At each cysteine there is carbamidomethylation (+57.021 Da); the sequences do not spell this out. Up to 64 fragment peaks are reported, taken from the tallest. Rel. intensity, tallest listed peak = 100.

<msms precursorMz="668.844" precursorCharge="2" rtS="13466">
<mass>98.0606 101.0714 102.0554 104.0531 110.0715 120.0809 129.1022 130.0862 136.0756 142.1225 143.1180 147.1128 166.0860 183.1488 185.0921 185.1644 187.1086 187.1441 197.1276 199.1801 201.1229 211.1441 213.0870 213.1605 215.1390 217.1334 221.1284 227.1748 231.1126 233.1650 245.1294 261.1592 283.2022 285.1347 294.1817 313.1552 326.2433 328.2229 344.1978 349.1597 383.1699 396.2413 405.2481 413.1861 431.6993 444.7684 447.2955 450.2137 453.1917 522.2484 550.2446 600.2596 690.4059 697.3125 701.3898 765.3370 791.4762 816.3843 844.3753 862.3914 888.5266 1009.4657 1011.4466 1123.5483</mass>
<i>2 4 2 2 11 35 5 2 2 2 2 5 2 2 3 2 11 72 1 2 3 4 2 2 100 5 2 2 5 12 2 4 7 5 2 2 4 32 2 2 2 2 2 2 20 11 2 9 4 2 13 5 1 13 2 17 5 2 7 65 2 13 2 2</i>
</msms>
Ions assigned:
166.0860,y1
313.1552,y2
450.2137,y3
765.3370,y6
383.1699,y6^2
862.3914,y7
431.6993,y7^2
1009.4657,y8
215.1390,b2
328.2229,b3
844.3753,y7-H2O
197.1276,b2-H2O
187.1441,a2
185.0921,int(PS)
199.1801,int(LI-CO)
217.1334,int(FP-CO)
227.1748,int(LI)
233.1650,int(IF-CO)
245.1294,int(FP)
261.1592,int(IF)
285.1347,int(HF)
413.1861,int(PPSM)
453.1917,int(PSMH)
550.2446,int(PPSMH)
600.2596,int(PSMHF)
697.3125,int(PPSMHF)
104.0531,imm(M)
110.0715,imm(H)
120.0809,imm(F)
Ranked matches: {"TLIFPPSMHFF": "99%"}
Molecular formula: C67H93N13O14S
Calculated mass: 1335.6686 Da
Explained intensity: 81%
Cleavages seen: 7 of 10
Protein: Adenosine deaminase 2 (ADA2, Q9NZK5)
Position in protein: 77-87
Measured neutral mass: 1335.673 Da
Order not fixed by the main ion series: T1-L2, P6-M8

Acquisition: Sample from Homo sapiens. Sample details: material: peripheral blood mononuclear cell nuclear extract; treatment: none (nuclear proteome); extract: nuclear extract, FASP digest; method: label-free, SAX fractionation; fraction: SAX pH 5. The spectra were recorded with HCD fragmentation.